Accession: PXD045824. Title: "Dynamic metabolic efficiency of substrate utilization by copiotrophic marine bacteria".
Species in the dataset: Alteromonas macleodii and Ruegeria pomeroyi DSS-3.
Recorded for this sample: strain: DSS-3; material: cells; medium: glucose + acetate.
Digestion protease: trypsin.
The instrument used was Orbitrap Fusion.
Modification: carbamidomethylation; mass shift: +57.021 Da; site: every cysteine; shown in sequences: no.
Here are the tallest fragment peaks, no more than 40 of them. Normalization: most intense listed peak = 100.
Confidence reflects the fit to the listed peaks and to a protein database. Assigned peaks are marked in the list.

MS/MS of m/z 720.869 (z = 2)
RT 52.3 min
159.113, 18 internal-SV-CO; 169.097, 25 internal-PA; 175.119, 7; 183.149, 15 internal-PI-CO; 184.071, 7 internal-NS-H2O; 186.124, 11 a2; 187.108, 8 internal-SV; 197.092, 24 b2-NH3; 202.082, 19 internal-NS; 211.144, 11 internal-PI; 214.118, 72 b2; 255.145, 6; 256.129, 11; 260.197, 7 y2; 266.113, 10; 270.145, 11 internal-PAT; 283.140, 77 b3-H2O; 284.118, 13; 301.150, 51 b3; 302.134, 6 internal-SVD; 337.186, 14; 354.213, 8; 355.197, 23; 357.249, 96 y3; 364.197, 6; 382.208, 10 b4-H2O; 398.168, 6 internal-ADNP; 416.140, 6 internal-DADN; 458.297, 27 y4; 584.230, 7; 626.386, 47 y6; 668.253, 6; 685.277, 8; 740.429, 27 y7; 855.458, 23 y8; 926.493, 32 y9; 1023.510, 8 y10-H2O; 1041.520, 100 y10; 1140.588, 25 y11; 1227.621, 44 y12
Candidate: VNSVDADNPATPIK
Confidence in the match: 0.99
Other possibilities: n/a
Monoisotopic mass: 1439.7256 Da; Backbone bonds with an ion: 10 of 13; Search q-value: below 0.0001; Protein match: Polyamine ABC trasnporter, periplasmic polyamine-binding protein (SPO3473, Q5LMT9); Protein positions: 53-66; Precursor neutral mass: 1439.723 Da; Order not fixed by the main ion series: V1-N2, P9-A10, I13-K14